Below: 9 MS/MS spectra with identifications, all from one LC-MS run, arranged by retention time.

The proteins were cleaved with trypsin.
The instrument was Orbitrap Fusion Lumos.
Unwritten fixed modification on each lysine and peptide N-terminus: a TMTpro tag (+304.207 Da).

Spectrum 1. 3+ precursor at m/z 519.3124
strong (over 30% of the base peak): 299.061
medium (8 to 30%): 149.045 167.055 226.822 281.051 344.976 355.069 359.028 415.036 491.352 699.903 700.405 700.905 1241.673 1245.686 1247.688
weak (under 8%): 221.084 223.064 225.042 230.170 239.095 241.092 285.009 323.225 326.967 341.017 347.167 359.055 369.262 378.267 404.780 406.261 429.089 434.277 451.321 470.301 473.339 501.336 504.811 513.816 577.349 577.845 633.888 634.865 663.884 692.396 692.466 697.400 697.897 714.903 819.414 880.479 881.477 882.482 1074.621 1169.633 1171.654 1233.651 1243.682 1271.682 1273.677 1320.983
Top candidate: KAMSQNLR (confidence 90%)
Formula: C54[13C]14H120N16[15N]4O18S
Calculated mass: 1554.9161 Da
Precursor mass error: -0.5 ppm
Cleavages seen: 6 of 7
Residues the ladder does not order: L7-R8
Ion assignments: b1^2 (369.262) | b2^2 (404.780) | b3^2 (470.301) | b4-H2O^2 (504.811) | b4^2 (513.816) | b5^2 (577.845) | b6^2 (634.865) | y7 (819.414)

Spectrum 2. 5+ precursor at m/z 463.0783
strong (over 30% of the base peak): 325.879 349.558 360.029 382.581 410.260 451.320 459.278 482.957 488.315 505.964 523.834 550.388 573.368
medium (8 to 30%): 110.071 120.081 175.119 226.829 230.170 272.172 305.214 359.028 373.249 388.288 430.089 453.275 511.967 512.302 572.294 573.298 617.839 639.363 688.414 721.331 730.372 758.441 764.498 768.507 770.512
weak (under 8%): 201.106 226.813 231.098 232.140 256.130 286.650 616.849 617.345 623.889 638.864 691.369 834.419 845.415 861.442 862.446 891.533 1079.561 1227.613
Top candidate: TKHAVTEASPMVK (confidence 99%)
Formula: C84[13C]21H178N20[15N]6O28S
Calculated mass: 2310.3551 Da
Precursor mass error: -0.0 ppm
Cleavages seen: 9 of 12
Residues the ladder does not order: T1-H3, P10-M11
Ion assignments: immonium H (110.071) | internal TE (231.098) | internal ASP (256.130) | cleaved tag (305.214) | b3^3 (325.879) | b4^3 (349.558) | b5^3 (382.581) | y1 (451.320) | b7^3 (459.278) | b8^3 (482.957) | b3^2 (488.315) | b9^3 (511.967) | b9^3+i (512.302) | b4^2 (523.834) | y2 (550.388) | b5^2 (573.368) | b6^2 (623.889) | b7^2 (688.414) | b9-H2O^2 (758.441)

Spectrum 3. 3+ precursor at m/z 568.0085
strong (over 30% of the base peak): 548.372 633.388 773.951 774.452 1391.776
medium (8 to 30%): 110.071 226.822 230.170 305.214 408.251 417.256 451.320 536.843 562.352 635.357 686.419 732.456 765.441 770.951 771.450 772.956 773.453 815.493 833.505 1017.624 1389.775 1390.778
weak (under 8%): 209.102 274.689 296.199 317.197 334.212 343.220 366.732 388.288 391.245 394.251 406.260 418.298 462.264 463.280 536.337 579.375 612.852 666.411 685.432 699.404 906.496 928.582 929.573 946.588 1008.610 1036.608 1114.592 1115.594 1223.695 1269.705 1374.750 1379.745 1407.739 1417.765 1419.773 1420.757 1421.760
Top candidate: LREYGLSQK (confidence 90%)
Formula: C64[13C]14H130N16[15N]4O21
Calculated mass: 1701.0070 Da
Precursor mass error: -2.0 ppm
Cleavages seen: 5 of 8
Residues the ladder does not order: R2-G5
Ion assignments: cleaved tag (305.214) | b3-H2O^2 (343.220) | b1 (418.298) | y1 (451.320) | b5^2 (462.264) | y2-NH3 (562.352) | y2 (579.375) | y3 (666.411) | b3-H2O (685.432) | b3-NH3 (686.419) | b5-NH3 (906.496) | a6 (1008.610) | b6 (1036.608)
Looks chimeric with: TGVAVTIAHPK, charge 3, m/z 568.02; its peaks: b2 (463.280) | y2 (548.372) | b4 (633.388) | b5 (732.456) | b6 (833.505) | b7 (946.588) | b8 (1017.624)

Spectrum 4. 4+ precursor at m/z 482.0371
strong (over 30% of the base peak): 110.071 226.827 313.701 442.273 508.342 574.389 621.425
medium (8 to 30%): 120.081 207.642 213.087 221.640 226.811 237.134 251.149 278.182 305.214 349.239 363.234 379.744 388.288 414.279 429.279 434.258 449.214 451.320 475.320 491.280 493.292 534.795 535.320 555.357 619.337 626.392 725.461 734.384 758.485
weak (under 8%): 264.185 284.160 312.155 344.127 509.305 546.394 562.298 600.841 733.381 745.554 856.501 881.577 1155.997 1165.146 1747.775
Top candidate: HIAVMPDVHLGK (confidence 99%)
Formula: C75[13C]14H147N19[15N]4O21S
Calculated mass: 1924.1214 Da
Precursor mass error: -1.1 ppm
Cleavages seen: 10 of 11
Residues the ladder does not order: P6-D7
Ion assignments: immonium H (110.071) | internal PD (213.087) | b1^2 (221.640) | internal VH (237.134) | internal HL (251.149) | b2^2 (278.182) | cleaved tag (305.214) | internal PDV (312.155) | b3^2 (313.701) | internal MPD (344.127) | b4^2 (363.234) | y4^2 (379.744) | a1 (414.279) | y5^2 (429.279) | b1 (442.273) | internal PDVH (449.214) | y1 (451.320) | y2 (508.342) | b7^2 (534.795) | y7^2 (535.320) | b2 (555.357) | internal PDVHL (562.298) | y8^2 (600.841) | y3 (621.425) | b3 (626.392) | b4 (725.461) | y4 (758.485) | b5 (856.501)

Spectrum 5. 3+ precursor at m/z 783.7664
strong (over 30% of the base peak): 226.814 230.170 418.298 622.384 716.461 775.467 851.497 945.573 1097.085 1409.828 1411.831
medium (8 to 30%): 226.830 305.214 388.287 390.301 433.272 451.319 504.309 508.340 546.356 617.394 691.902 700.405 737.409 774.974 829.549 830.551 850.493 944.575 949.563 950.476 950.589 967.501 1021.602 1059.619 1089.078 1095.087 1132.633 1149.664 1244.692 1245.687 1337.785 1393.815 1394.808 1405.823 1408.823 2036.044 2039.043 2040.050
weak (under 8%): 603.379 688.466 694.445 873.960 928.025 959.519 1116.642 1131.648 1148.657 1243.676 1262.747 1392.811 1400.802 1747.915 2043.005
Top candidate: QAVTMDKPFLNAYSR (confidence 90%)
Formula: C93[13C]14H171N23[15N]4O29S
Calculated mass: 2348.2808 Da
Precursor mass error: -1.5 ppm
Cleavages seen: 5 of 14
Residues the ladder does not order: T4-D6, P8-R15
Ion assignments: cleaved tag (305.214) | b1 (433.272) | b2 (504.309) | b3 (603.379) | b7^2 (691.902) | y9^2 (700.405) | y12^2 (873.960) | y8 (967.501)
Looks chimeric with: LQAVLDNGK, charge 2, m/z 783.48; its peaks: y1 (451.319) | y2 (508.340) | b2 (546.356) | b3 (617.394) | y3 (622.384) | b4 (716.461) | y4 (737.409) | b5 (829.549) | y5 (850.493) | b6 (944.575) | y6 (949.563) | y8 (1148.657)

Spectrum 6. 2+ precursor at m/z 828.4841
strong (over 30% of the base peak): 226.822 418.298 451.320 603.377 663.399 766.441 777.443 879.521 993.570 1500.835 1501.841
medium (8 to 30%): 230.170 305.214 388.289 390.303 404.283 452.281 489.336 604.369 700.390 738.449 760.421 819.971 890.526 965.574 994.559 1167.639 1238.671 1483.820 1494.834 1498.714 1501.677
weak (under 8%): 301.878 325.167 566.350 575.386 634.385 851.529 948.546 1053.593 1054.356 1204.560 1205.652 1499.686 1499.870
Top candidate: LANYLNPDK (confidence 99%)
Formula: C63[13C]14H124N14[15N]4O21
Calculated mass: 1654.9540 Da
Precursor mass error: -0.2 ppm
Cleavages seen: 8 of 8
Residues the ladder does not order: none
Ion assignments: cleaved tag (305.214) | a1 (390.303) | b1 (418.298) | y1 (451.320) | b2 (489.336) | y2 (566.350) | a3 (575.386) | b3 (603.377) | y3 (663.399) | a4 (738.449) | y4-NH3 (760.421) | b4 (766.441) | y4 (777.443) | parent-NH3^2 (819.971) | a5 (851.529) | b5 (879.521) | y5 (890.526) | a6 (965.574) | b6 (993.570) | y6 (1053.593) | y7 (1167.639) | b8 (1205.652) | y8 (1238.671)

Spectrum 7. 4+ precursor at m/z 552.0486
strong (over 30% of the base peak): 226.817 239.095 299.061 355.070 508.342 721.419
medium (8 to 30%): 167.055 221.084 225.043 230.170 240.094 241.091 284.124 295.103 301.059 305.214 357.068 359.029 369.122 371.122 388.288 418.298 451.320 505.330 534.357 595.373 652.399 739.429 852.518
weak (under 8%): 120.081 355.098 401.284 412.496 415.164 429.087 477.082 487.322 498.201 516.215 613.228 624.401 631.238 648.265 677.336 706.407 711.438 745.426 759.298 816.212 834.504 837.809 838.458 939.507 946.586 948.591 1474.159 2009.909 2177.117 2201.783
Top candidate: LSFSLPADMTDQSGK (confidence 99%)
Formula: C84[13C]14H159N19[15N]4O31S
Calculated mass: 2204.1644 Da
Precursor mass error: +0.4 ppm
Cleavages seen: 10 of 14
Residues the ladder does not order: P6-M9, D11-Q12
Ion assignments: immonium F (120.081) | internal PAD (284.124) | cleaved tag (305.214) | internal PADM (415.164) | b1 (418.298) | y1 (451.320) | b2-H2O (487.322) | b2 (505.330) | y2 (508.342) | internal PADMT (516.215) | y3 (595.373) | a3 (624.401) | internal PADMTD (631.238) | b3 (652.399) | y10^2 (677.336) | y4-NH3 (706.407) | a4 (711.438) | b4-H2O (721.419) | b4 (739.429) | b5-H2O (834.504) | y5 (838.458) | b5 (852.518) | y6 (939.507)

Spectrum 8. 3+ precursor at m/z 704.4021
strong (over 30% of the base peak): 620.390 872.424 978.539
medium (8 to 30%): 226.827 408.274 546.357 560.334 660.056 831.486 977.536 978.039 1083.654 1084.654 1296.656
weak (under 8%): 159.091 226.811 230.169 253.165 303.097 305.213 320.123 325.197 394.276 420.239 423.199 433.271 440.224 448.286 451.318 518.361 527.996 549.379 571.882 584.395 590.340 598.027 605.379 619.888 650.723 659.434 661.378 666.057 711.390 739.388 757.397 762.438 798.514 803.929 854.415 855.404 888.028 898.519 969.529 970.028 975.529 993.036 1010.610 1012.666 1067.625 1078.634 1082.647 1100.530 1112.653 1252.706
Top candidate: AGIIRPVLDPARDLWD (confidence 90%)
Formula: C90[13C]7H156N24[15N]2O26
Calculated mass: 2110.1860 Da
Precursor mass error: -0.7 ppm
Cleavages seen: 7 of 15
Residues the ladder does not order: A1-G2, P6-V7, L8-D9, P10-L14, W15-D16
Ion assignments: immonium W (159.091) | cleaved tag (305.213) | y2 (320.123) | internal PAR (325.197) | b5^2 (408.274) | b2 (433.271) | internal DPAR (440.224) | b6-NH3^2 (448.286) | a3 (518.361) | b3 (546.357) | b9^2 (620.390) | b4 (659.434) | internal PARDLW (739.388) | b5-NH3 (798.514) | b13-NH3^2 (831.486) | y7-H2O (854.415) | y7-NH3 (855.404) | y7 (872.424) | b14-NH3^2 (888.028) | y9 (1100.530) | y11 (1296.656)

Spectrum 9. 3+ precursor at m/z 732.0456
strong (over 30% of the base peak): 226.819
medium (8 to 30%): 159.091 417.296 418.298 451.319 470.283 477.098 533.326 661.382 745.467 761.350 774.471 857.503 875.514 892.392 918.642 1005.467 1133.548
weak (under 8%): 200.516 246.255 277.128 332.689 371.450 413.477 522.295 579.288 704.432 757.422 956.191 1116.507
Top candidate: LDQLTWQLMQNEQSR (confidence 99%)
Formula: C88[13C]7H153N25[15N]2O30S
Calculated mass: 2193.1173 Da
Precursor mass error: -1.1 ppm
Cleavages seen: 9 of 14
Residues the ladder does not order: Q10-R15
Ion assignments: immonium W (159.091) | b1 (418.298) | b2 (533.326) | b3 (661.382) | y6 (761.350) | b4 (774.471) | b5-H2O (857.503) | b5 (875.514) | y7 (892.392) | y8 (1005.467) | y9-NH3 (1116.507) | y9 (1133.548)